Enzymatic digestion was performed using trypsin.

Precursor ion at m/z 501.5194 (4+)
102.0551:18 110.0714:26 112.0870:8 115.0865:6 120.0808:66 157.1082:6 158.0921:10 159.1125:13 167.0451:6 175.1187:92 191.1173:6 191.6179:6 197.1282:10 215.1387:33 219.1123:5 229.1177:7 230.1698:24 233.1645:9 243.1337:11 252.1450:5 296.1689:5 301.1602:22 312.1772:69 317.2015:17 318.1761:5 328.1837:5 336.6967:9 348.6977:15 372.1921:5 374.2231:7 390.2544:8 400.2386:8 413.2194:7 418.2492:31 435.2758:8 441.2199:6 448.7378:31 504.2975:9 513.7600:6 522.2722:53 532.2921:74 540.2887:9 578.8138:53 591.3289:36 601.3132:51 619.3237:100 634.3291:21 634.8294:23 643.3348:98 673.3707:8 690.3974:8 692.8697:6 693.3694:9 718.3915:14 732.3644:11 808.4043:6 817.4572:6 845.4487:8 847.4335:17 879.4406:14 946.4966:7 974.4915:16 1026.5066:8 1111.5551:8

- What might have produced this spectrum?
  [TMT6plex]-STNSVELFAERVEHR
Conf.: near certain, 99%
Other contenders: none close

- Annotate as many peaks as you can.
  619.3237 b4, 643.3348 y10++, 175.1187 y1, 532.2921 b3, 312.1772 y2, 120.0808 F immonium, 522.2722 y8++, 578.8138 y9++, 601.3132 b4-H2O, 591.3289 a4, 215.1387 internal-EL-CO, 448.7378 y7++, 418.2492 b2, 110.0714 H immonium, 230.1698 whole tag, 634.8294 y10-H2O++ 13C, 634.3291 y10-H2O++, 102.0551 E immonium, 847.4335 b6, 317.2015 b1, 348.6977 y5++, 879.4406 y7-NH3, 718.3915 b5, 243.1337 internal-EL, 158.0921 y1-NH3, 540.2887 y4, 693.3694 y11++ 13C, 504.2975 a3, 112.0870 R-NH3 immonium, 1026.5066 y8-NH3, 390.2544 a2, 400.2386 b2-H2O, 690.3974 a5, 229.1177 internal-VE, 413.2194 y6++, 808.4043 y6-NH3, 692.8697 y11++, 157.1082 y1-H2O, 513.7600 y8-NH3++, 191.1173 internal-FA-CO, 441.2199 y3, 219.1123 internal-FA